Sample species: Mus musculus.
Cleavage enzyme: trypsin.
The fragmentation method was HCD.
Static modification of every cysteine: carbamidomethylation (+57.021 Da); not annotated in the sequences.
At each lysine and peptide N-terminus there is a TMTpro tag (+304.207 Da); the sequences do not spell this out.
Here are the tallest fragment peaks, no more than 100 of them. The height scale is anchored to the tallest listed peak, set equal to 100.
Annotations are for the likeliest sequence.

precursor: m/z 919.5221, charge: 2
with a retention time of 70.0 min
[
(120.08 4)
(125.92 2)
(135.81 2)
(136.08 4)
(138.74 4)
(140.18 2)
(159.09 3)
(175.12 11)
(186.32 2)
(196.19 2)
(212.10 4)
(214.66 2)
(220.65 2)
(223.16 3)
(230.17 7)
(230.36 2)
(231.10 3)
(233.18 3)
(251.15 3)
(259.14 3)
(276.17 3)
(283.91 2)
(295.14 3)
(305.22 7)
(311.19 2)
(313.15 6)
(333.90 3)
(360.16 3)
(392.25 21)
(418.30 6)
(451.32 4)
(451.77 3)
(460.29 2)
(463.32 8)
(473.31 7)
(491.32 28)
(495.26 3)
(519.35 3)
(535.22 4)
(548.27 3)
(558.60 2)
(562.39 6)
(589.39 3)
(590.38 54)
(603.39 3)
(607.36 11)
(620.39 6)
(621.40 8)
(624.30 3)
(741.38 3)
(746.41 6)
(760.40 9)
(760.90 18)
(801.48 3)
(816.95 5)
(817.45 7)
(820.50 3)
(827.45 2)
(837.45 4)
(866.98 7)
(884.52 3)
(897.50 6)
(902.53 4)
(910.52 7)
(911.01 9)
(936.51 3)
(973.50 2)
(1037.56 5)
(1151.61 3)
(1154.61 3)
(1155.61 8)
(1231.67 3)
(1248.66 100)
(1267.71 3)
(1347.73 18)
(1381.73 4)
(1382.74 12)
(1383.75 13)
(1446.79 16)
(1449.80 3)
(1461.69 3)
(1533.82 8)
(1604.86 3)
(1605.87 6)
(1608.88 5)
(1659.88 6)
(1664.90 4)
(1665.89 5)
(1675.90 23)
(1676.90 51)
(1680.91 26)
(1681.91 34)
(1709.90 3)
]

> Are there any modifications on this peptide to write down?
Modifications to report: none.

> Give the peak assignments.
120.08 = F immonium; 175.12 = y1; 212.10 = int PN; 231.10 = int TE; 259.14 = y2-NH3; 276.17 = y2; 295.14 = int PNT-H2O; 305.22 = tag ion; 313.15 = int PNT; 392.25 = b1; 460.29 = y4; 463.32 = a2; 473.31 = b2-H2O; 491.32 = b2; 562.39 = a3; 590.38 = b3; 607.36 = y5; 801.48 = b5; 837.45 = y7; 884.52 = b6-H2O; 902.53 = b6; 910.52 = p-H2O^2+; 911.01 = p-NH3^2+; 936.51 = y8; 1037.56 = y9; 1151.61 = y10; 1248.66 = y11; 1347.73 = y12; 1446.79 = y13; 1449.80 = b11

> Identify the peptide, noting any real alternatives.
#1 SVVPNTVTEFAITR (near certain)

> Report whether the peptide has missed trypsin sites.
The peptide contains none.

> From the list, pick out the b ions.
b1, b2, b3, b5, b6 and b11.